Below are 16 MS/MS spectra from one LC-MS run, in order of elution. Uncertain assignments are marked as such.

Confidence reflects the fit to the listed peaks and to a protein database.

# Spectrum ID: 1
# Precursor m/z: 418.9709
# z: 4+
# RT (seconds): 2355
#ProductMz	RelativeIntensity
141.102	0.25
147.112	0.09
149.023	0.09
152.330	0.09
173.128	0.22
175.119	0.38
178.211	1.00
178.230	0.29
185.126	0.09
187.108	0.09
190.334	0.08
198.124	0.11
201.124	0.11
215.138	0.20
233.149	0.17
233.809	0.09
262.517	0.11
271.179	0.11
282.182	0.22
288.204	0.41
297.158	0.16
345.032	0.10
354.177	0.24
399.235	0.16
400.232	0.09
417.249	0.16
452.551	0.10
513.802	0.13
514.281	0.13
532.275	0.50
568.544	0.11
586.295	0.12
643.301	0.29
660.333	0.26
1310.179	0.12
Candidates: {"EK[GG]SQK[GG]AIQDEIR": 0.40}
Labelled peaks: 175.12 y1+; 271.18 y2-NH3+; 288.20 y2+; 354.18 b2-H2O+; 399.24 y3-H2O+; 417.25 y3+; 532.28 y4+; 643.30 y5-NH3+; 660.33 y5+

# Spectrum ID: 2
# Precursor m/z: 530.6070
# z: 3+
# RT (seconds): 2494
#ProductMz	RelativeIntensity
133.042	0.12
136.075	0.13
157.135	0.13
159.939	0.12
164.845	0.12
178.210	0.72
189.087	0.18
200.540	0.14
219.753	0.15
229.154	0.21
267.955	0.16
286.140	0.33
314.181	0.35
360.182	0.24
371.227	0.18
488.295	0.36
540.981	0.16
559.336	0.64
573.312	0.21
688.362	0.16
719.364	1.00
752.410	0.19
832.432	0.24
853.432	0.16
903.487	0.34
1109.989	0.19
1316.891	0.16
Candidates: {"ESEVK[GG]ALC[Carbamidomethyl]AK[GG]AR": 0.90}
Modified residues: a diglycine remnant of ubiquitin on K5, carbamidomethylation on C8 and a diglycine remnant of ubiquitin on K10; Error: +0.0 ppm; Backbone bonds with an ion: 6 of 11; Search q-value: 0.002; Residues whose order the peaks leave open: E1-V4, K10-R12
Labelled peaks: 133.04 immonium C(cam); 189.09 a2+; 314.18 internal K[GG]A; 360.18 y5++; 488.30 y3+; 559.34 y4+; 573.31 y8++; 719.36 y5+; 832.43 y6+; 853.43 b7-H2O+; 903.49 y7+

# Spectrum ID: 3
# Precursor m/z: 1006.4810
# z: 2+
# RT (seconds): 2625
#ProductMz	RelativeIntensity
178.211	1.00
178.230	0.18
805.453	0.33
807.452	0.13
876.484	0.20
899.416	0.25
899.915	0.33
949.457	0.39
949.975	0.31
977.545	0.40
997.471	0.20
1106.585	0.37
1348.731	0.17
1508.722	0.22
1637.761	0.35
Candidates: {"TLC[Carbamidomethyl]EC[Carbamidomethyl]K[GG]ETASK[GG]TLSR": 0.90}
Modified residues: carbamidomethylation on C3, carbamidomethylation on C5, a diglycine remnant of ubiquitin on K6 and a diglycine remnant of ubiquitin on K11; Error: +0.6 ppm; Backbone bonds with an ion: 8 of 14; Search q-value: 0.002; Residues whose order the peaks leave open: T1-L2, S10-R15
Labelled peaks: 805.45 y6+; 876.48 y7+; 899.42 y13++; 899.92 y13++ iso1; 977.55 y8+; 997.47 p-H2O++; 1106.59 y9+; 1348.73 y10+; 1508.72 y11+; 1637.76 y12+

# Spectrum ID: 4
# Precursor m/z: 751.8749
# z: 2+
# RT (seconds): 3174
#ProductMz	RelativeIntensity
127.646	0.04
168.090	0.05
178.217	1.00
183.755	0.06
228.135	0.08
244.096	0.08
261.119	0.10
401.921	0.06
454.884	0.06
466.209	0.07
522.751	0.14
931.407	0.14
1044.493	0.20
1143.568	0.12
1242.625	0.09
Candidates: {"HK[GG]GEMAYIVVQN": 0.85}
Modified residues: a diglycine remnant of ubiquitin on K2; Error: +0.3 ppm; Backbone bonds with an ion: 4 of 11; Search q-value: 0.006; Termini: one end was not made by the enzyme; Residues whose order the peaks leave open: H1-Y7, Q11-N12
Labelled peaks: 228.14 internal VQ; 244.10 y2-NH3+; 261.12 y2+; 466.21 b7++; 522.75 b8++; 931.41 b7+; 1044.49 b8+; 1143.57 b9+; 1242.63 b10+

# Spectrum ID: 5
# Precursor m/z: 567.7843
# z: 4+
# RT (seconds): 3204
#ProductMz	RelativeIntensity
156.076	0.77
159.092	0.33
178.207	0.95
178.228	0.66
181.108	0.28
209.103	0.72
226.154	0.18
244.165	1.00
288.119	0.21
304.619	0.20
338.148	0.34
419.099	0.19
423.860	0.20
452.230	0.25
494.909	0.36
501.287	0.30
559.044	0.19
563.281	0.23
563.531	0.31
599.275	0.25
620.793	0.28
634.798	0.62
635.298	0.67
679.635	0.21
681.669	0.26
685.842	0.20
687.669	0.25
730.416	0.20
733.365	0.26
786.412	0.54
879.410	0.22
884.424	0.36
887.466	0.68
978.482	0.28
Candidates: {"AHELK[GG]EHN[Deamidated]GHITGIDWAPK": 0.85}
Modified residues: a diglycine remnant of ubiquitin on K5 and deamidation on N8; Error: -0.1 ppm; Backbone bonds with an ion: 7 of 18; Residues whose order the peaks leave open: A1-H2, L4-H10, G13-D15, W16-A17, P18-K19
Labelled peaks: 159.09 immonium W; 181.11 a2+; 209.10 b2+; 226.15 y2-H2O+; 244.17 y2+; 338.15 b3+; 494.91 b12+++; 501.29 y4+; 563.28 p-H2O++++; 563.53 p-NH3++++; 599.28 y5-NH3+; 634.80 b10++; 635.30 b10++ iso1; 786.41 y7+; 884.42 b15++; 887.47 y8+

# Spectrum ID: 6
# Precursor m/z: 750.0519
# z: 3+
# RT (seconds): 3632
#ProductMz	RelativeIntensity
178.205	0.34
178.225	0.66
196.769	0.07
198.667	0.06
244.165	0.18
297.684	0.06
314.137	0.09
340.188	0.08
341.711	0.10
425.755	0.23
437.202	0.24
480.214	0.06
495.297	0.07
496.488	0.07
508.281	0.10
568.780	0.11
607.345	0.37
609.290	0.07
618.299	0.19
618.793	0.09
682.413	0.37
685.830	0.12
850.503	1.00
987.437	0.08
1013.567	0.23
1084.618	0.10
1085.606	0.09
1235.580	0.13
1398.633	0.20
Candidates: {"K[GG]SNC[Carbamidomethyl]KPSTFAYPAPLEVPK": 0.65, "KSNC[Carbamidomethyl]K[GG]PSTFAYPAPLEVPK": 0.25}
Labelled peaks (top candidate): 244.17 y2+; 340.19 internal PLE; 341.71 y6++; 425.76 y8++; 607.35 internal PAPLEV; 609.29 b10-H2O++; 618.30 b10++; 682.41 y6+; 850.50 y8+; 1013.57 y9+; 1235.58 b10+

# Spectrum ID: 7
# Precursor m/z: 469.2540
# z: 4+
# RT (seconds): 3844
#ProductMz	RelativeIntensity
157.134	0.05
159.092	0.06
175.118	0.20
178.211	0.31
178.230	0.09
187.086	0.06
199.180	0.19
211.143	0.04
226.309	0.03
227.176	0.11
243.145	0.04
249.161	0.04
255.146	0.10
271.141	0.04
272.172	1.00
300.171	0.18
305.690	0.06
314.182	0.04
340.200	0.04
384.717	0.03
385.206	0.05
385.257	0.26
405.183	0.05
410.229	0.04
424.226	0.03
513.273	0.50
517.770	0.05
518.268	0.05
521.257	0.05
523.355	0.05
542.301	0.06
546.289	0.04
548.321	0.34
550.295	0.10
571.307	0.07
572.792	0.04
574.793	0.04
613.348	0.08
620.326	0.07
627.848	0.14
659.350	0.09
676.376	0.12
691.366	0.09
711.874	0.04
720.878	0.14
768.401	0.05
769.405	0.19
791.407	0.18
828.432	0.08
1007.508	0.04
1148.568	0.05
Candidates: {"LWK[GG]ALDK[GG]DQYLPR": 0.90}
Modified residues: a diglycine remnant of ubiquitin on K3 and a diglycine remnant of ubiquitin on K7; Error: +1.2 ppm; Backbone bonds with an ion: 9 of 12; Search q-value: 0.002; Residues whose order the peaks leave open: L1-W2, K3-A4, D6-K7
Labelled peaks: 159.09 immonium W; 175.12 y1+; 211.14 internal LP; 255.15 y2-NH3+; 272.17 y2+; 300.17 b2+; 314.18 internal K[GG]A; 385.26 y3+; 548.32 y4+; 574.79 y8++; 613.35 b4+; 659.35 y5-NH3+; 676.38 y5+; 791.41 y6+; 1148.57 y8+

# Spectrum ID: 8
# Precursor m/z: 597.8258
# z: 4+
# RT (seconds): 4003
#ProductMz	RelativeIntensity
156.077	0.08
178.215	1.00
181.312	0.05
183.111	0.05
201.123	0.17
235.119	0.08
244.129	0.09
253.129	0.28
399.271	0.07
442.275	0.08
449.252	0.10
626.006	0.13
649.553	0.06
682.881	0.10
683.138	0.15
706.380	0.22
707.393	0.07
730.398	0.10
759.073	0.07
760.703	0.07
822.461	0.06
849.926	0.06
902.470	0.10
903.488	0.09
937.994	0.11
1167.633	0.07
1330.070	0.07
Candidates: {"ISAK[GG]AALAHPFFQDVTKPVPH": 0.90}
Modified residues: a diglycine remnant of ubiquitin on K4; Error: -0.4 ppm; Backbone bonds with an ion: 9 of 20; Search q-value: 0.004; Termini: one end was not made by the enzyme; Residues whose order the peaks leave open: A3-K4, A6-H9, P10-F11, F12-K17, P18-V19
Labelled peaks: 156.08 y1+; 183.11 b2-H2O+; 201.12 b2+; 235.12 y2-H2O+; 253.13 y2+; 449.25 y4+; 706.38 y12++; 759.07 y20+++; 902.47 y16++; 937.99 y17++; 1167.63 y10+

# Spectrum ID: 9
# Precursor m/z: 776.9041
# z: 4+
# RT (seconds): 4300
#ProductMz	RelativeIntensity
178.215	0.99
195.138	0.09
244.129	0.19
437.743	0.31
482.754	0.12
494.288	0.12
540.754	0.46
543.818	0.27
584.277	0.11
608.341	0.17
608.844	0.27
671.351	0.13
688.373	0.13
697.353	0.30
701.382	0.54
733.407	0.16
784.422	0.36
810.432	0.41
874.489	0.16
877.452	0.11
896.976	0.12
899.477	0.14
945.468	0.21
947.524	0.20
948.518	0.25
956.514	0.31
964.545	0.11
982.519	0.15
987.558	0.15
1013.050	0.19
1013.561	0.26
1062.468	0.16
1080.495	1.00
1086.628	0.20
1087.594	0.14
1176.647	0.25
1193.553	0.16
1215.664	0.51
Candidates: {"GLEPPDM[Oxidation]PSPILQNEAALEVLQESIK[GG]R": 0.55}
Labelled peaks: 437.74 y6++; 494.29 y7++; 543.82 y8++; 608.34 y9++; 874.49 y6+; 987.56 y7+; 1086.63 y8+; 1215.66 y9+

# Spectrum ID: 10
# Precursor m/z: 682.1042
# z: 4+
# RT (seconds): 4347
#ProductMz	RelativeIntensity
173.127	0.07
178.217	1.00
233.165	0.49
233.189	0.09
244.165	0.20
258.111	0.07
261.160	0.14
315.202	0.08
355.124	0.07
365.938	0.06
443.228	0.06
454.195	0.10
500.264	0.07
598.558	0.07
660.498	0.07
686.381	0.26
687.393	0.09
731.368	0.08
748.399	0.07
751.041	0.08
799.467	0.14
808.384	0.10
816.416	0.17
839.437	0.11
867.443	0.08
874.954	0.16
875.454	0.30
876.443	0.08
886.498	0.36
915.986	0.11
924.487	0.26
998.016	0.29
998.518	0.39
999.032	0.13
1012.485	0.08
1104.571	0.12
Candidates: {"FIQENVFVAANHN[Deamidated]GSPLSIK[GG]EAPK": 0.75, "FIQENVFVAAN[Deamidated]HNGSPLSIK[GG]EAPK": 0.15}
Labelled peaks (top candidate): 233.17 a2+; 244.17 y2+; 261.16 b2+; 315.20 y3+; 686.38 y5+; 731.37 b6+; 799.47 y6+; 839.44 y15++; 874.95 y16++; 875.45 y16++ iso1; 886.50 y7+; 924.49 y17++; 998.02 y18++; 998.52 y18++ iso1; 1104.57 y20++

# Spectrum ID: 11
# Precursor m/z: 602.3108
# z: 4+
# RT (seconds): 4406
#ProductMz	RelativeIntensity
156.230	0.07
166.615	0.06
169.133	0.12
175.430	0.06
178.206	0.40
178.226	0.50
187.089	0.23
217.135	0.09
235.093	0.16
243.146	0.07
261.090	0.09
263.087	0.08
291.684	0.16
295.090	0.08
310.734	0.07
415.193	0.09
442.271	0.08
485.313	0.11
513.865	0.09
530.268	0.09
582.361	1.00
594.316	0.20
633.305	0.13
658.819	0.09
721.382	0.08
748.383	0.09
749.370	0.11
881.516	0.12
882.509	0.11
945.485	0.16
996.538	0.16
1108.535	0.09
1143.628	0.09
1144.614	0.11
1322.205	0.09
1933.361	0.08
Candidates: {"MMEN[Deamidated]GIKPVYVFDGK[GG]PPQLK": 0.90}
Modified residues: deamidation on N4 and a diglycine remnant of ubiquitin on K15; Error: +0.7 ppm; Backbone bonds with an ion: 6 of 19; Residues whose order the peaks leave open: E3-V11, G14-K15, P17-K20
Labelled peaks: 235.09 a2+; 263.09 b2+; 291.68 y5++; 415.19 internal DGK[GG]; 485.31 y4+; 582.36 y5+; 881.52 y7+; 996.54 y8+; 1143.63 y9+

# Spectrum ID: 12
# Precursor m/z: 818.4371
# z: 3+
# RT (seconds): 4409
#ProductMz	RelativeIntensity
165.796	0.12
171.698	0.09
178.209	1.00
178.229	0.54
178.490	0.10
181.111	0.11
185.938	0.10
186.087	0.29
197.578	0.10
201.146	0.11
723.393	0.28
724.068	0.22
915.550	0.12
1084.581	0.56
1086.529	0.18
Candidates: {"GQVPPLVTTNFLVK[GG]DQGNASPR selected as M+1": 0.60}
Labelled peaks: 186.09 b2+; 723.39 y12++; 1084.58 y19++; 1086.53 y9+

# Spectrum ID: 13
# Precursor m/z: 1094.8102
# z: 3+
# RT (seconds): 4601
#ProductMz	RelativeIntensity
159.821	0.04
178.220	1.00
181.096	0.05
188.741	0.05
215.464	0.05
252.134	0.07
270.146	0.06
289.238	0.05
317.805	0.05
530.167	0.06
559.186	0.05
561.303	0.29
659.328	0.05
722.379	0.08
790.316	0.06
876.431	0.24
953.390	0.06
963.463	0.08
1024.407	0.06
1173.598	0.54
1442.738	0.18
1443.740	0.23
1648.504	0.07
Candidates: {"DC[Carbamidomethyl]GSQK[GG]YAYFN[Deamidated]GC[Carbamidomethyl]SSPTAPLSPMSPPGYK": 0.90}
Modified residues: carbamidomethylation on C2, a diglycine remnant of ubiquitin on K6, deamidation on N11 and carbamidomethylation on C13; Error: -0.5 ppm; Backbone bonds with an ion: 6 of 28; Residues whose order the peaks leave open: D1-K6, Y7-S15, P16-A18, P19-L20, P22-S24, P25-K29
Labelled peaks: 252.13 internal PPG; 270.15 internal PTA; 530.17 b5-H2O+; 561.30 y5+; 790.32 b6+; 876.43 y8+; 963.46 y9+; 1173.60 y11+; 1442.74 y14+; 1443.74 y14+ iso1

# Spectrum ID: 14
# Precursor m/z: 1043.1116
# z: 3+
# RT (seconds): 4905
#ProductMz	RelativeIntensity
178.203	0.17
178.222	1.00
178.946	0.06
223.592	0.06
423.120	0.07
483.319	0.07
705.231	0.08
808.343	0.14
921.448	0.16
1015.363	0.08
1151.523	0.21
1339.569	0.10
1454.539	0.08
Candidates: {"AATQC[Carbamidomethyl]EFSK[GG]QEFMDGMTELGC[Carbamidomethyl]DSIEK selected as M+1": 0.60}
Labelled peaks: 808.34 b7+; 921.45 y8+; 1151.52 y10+; 1339.57 y12+

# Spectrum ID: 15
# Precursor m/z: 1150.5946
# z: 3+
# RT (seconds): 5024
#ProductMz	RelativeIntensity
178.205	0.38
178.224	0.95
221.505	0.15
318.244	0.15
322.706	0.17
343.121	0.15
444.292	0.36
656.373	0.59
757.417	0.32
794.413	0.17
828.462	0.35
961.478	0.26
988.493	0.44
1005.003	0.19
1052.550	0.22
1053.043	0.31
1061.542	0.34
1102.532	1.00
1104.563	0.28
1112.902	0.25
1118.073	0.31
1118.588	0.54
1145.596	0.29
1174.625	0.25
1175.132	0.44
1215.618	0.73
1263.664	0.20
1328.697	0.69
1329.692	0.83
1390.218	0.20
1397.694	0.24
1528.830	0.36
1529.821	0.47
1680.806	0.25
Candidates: unknown

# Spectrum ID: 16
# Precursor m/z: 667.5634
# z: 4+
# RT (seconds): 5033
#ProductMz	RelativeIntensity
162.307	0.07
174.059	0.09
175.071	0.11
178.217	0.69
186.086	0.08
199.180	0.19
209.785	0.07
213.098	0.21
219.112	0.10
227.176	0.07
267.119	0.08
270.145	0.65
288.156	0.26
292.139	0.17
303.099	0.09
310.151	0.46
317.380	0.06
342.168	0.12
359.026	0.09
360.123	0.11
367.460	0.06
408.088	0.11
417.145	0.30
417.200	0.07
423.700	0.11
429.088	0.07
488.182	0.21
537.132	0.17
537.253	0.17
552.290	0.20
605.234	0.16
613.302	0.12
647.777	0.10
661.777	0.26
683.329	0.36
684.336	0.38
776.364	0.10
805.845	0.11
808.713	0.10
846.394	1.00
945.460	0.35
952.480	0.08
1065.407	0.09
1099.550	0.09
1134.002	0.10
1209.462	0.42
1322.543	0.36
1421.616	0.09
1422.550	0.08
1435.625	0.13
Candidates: {"SSLLGSGDWHQYYDIVYMK[GG]PHG": 0.90}
Modified residues: a diglycine remnant of ubiquitin on K19; Error: +0.8 ppm; Backbone bonds with an ion: 9 of 21; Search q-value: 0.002; Termini: one end was not made by the enzyme; Residues whose order the peaks leave open: G5-I15, H21-G22
Labelled peaks: 175.07 b2+; 199.18 internal LL-CO; 213.10 y2+; 227.18 internal LL; 270.15 b3-H2O+; 288.16 b3+; 292.14 y3-H2O+; 310.15 y3+; 342.17 y5++; 423.70 y6++; 537.25 internal YMK[GG]; 552.29 y4+; 683.33 y5+; 846.39 y6+; 945.46 y7+; 1134.00 y18++

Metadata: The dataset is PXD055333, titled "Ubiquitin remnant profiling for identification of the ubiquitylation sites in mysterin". Sample species: Homo sapiens. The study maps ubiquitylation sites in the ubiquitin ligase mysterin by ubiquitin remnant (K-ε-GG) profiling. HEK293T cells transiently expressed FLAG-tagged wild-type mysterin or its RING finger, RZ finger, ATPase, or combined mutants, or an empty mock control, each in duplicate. Sample conditions: strain: HEK293T; material: cells; genotype: mysterin wild type overexpression; extract: K-ε-GG ubiquitin remnant peptide enrichment. For digestion, trypsin was used. Instrument: Orbitrap Fusion Lumos; fragmentation: HCD.